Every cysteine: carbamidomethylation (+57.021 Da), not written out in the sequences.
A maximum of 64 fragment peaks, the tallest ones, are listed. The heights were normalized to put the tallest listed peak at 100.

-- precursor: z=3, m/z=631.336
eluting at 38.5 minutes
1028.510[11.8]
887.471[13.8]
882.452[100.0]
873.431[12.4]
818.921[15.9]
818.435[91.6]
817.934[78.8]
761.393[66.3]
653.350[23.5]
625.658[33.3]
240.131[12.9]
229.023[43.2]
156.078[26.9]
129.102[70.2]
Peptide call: KELSEYVRNQQTIGAR (probable, 90%)
Modifications: none | Elemental formula: C80H134N26O27 | Intensity explained: 70% | Order not shown by the fragments: S4-E5, Y6-R8, N9-R16
Labelled peaks: 240.13 = b2-H2O; 625.66 = p-NH3^3; 653.35 = y11^2; 761.39 = y13^2; 817.93 = y14^2; 818.44 = y14^2 13C; 882.45 = y15^2; 887.47 = y8

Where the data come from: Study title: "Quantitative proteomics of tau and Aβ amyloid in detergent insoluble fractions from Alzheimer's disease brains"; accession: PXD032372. Sample from Homo sapiens. Recorded for this sample: material: frontal cortex; clinical group: Alzheimer's disease. For digestion, Lys-N was used. Setup: Orbitrap Eclipse, HCD.